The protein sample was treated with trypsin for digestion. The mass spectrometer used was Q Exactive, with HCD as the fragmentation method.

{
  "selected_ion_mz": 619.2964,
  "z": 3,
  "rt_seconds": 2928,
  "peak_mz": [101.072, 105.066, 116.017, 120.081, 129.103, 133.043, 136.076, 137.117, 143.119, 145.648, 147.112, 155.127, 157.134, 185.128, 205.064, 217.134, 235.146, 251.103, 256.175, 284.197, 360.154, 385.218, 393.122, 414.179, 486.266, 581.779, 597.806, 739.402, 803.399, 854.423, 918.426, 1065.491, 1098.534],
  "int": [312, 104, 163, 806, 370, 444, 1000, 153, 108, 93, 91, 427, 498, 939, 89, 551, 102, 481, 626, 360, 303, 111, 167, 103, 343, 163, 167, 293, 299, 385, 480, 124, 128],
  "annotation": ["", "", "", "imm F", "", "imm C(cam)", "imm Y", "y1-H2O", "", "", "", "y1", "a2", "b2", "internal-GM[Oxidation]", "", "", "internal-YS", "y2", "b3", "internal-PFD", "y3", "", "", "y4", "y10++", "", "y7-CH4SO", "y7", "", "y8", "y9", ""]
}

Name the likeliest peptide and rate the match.
1. IAVYSC[Carbamidomethyl]PFDGM[Oxidation]ITETK[Label:13C(6)15N(2)] - 0.99

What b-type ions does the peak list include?
b2 and b3.